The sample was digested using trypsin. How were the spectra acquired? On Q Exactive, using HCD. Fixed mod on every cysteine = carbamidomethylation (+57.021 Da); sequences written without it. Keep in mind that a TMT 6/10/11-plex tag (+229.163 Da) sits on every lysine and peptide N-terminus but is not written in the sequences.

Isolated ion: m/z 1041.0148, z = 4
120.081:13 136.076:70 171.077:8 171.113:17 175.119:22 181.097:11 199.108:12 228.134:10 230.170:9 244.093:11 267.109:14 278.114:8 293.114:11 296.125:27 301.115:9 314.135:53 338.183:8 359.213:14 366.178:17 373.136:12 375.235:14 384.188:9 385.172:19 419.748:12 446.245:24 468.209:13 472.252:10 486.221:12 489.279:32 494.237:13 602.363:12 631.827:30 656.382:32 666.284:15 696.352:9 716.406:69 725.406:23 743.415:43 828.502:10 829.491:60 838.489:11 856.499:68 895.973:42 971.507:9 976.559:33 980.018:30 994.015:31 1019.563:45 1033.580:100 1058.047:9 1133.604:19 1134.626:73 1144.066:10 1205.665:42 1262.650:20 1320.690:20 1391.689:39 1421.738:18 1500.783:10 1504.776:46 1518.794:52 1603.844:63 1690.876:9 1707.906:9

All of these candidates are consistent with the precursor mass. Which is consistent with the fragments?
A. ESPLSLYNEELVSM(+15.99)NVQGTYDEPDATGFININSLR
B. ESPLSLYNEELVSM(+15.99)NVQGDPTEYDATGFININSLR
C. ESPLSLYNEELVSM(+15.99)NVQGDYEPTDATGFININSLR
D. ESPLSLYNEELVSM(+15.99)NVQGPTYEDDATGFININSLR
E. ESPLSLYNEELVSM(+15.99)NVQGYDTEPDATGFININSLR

It is C, ESPLSLYNEELVSM(+15.99)NVQGDYEPTDATGFININSLR. Matched b and y ions by option: 23 for A, 23 for B, 25 for C, 23 for D and 23 for E.

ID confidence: 99%
Explained peaks:
1033.580: y9
1134.626: y10
136.076: Imm-Y
716.406: y6
856.499: b6
1603.844: b12
829.491: y7
314.135: int. PTD
1518.794: y14
1504.776: b11
1019.563: b7
743.415: b5
1205.665: y11
1391.689: b10
976.559: y8
656.382: b4
489.279: y4
296.125: int. PTD-H2O
446.245: b2
725.406: b5-H2O
175.119: y1
1320.690: y12
1262.650: b9
385.172: int. PTDA
1133.604: b8
1421.738: y13
171.113: int. PT-CO
359.213: b1
375.235: y3
120.081: Imm-F
602.363: y5
373.136: int. NEE
199.108: int. PT
486.221: int. NEEL
838.489: b6-H2O
244.093: int. NE
293.114: int. YE
181.097: int. PT-H2O
1500.783: y14-H2O
228.134: int. VQ
472.252: y4-NH3
828.502: a6
1690.876: b13
301.115: int. QGD
230.170: tag ion
278.114: int. YN